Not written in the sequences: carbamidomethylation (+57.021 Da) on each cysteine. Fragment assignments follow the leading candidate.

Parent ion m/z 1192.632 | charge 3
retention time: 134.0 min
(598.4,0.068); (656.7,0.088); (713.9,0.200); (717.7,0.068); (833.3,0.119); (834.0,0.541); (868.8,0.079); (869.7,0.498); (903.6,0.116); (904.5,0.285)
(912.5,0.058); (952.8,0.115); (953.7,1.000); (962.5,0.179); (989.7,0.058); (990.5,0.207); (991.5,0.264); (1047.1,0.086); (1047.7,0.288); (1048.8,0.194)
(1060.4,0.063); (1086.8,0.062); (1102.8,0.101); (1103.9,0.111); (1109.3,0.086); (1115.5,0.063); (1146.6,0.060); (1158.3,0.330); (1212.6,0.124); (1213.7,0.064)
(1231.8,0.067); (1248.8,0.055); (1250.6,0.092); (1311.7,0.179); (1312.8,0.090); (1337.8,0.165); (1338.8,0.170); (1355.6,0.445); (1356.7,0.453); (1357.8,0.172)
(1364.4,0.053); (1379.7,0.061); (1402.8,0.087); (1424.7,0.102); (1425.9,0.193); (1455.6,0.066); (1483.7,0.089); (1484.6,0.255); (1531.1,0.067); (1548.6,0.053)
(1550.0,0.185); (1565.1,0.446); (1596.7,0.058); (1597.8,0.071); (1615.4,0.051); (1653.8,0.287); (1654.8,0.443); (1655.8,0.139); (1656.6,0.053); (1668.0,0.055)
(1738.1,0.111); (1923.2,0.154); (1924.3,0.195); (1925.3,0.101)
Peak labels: 1355.6 is y13, 1483.7 is y14, 1596.7 is y15, 1653.8 is y16, 1668.0 is y31++, 1212.6 is b10, 1311.7 is b11, 656.7 is b11++, 1424.7 is b12, 912.5 is b16++, 1923.2 is b17, 962.5 is b17++, 990.5 is b18++, 1047.1 is b19++, 1337.8 is y13-H2O, 903.6 is b16-H2O++, 1213.7 is b10 13C, 1312.8 is b11 13C, 1356.7 is y13 13C, 1597.8 is y15 13C, 1924.3 is b17 13C
Proposed peptides:
  (+42.01)-AQQLPIRFSEVLQLASVGIQPSSFGFANVTLES [probable]
Formula: C162H255N41O50; Calculated monoisotopic mass: 3574.8671 Da; Explained intensity: 30%; Backbone bonds with an ion: 9 of 32; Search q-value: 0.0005; Neutral mass: 3574.874 Da

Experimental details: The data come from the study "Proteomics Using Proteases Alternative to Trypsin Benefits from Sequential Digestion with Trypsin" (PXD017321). Source species: Schizosaccharomyces pombe OY26. The sample: strain: oy26; material: whole cell lysate; extract: in-gel digest with AspN. Proteins were proteolysed with Asp-N. Acquisition details: instrument LTQ Orbitrap Elite, fragmentation CID. Expect fragment mass errors of up to 0.5 m/z.